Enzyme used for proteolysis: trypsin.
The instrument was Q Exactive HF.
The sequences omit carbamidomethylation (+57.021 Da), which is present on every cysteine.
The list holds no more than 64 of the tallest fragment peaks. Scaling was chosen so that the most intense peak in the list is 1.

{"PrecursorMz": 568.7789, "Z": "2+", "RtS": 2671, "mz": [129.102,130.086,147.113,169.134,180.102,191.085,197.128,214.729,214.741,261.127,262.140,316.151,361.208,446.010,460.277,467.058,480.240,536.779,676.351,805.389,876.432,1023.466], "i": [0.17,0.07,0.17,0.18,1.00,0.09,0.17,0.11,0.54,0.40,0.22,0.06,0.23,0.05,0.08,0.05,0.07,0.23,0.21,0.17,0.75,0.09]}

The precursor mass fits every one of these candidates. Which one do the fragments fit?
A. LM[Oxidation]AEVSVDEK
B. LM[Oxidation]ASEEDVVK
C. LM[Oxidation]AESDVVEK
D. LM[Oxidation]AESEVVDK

D - LM[Oxidation]AESEVVDK. In terms of matched b and y ions, the counts are 6 for A, 6 for B, 6 for C and 9 for D.

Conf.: 99%
Ion assignments:
- y8, 876.432
- b2, 261.127
- p-CH4SO 2+, 536.779
- y3, 361.208
- y2, 262.140
- y6, 676.351
- b2-CH4SO, 197.128
- y1-H2O, 129.102
- y1, 147.113
- y7, 805.389
- y9, 1023.466
- y4, 460.277
- y1-NH3, 130.086
- int SEV, 316.151